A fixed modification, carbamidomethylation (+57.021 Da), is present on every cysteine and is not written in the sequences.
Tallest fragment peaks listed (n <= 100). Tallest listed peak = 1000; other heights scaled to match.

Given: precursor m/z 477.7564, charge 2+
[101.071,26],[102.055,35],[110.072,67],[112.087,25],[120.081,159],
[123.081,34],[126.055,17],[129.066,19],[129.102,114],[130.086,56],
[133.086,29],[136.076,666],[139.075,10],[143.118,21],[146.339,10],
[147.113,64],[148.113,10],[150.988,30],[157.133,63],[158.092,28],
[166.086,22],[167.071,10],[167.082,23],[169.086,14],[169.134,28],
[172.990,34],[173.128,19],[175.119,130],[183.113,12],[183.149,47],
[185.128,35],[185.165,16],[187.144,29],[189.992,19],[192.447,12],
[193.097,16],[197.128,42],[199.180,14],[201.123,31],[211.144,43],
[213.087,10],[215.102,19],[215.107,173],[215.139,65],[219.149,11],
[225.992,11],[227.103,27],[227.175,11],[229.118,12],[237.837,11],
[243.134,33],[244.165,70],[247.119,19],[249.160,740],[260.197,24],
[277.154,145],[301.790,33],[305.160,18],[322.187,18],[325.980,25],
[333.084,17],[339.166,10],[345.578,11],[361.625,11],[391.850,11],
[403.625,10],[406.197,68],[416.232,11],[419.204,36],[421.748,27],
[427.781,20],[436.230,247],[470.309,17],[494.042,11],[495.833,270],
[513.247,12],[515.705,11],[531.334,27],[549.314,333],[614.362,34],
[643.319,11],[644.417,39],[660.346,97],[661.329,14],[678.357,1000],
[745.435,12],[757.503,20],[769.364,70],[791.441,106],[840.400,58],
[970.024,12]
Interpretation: YLEVM[+15.9949]RK, 0.85
PTMs: oxidation on M5
Molecular formula: C42H71N11O12S
Calculated monoisotopic mass: 953.5004 Da
Error: -2.3 ppm
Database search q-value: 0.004
Order not shown by the fragments: V4-R6
Peak assignments: 102.055 is Imm-E, 112.087 is Imm-R-NH3, 129.102 is y1-H2O, 130.086 is y1-NH3, 136.076 is Imm-Y, 147.113 is y1, 201.123 is EV-CO internal, 215.139 is LE-CO internal, 229.118 is EV internal, 243.134 is LE internal, 249.160 is a2, 277.154 is b2, 406.197 is b3, 549.314 is y4, 614.362 is y5-CH4SO, 660.346 is y5-H2O, 661.329 is y5-NH3, 678.357 is y5, 791.441 is y6

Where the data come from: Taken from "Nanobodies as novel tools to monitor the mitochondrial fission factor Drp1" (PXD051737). Sample organism: Homo sapiens. Sample details: strain: HEK293; material: cell lysate pull-down (bound fraction); extract: nanotrap immunoprecipitation. Cleavage enzyme: trypsin. Acquired on Q Exactive HF. Charge deconvolution was applied to those fragments whose charge was readable.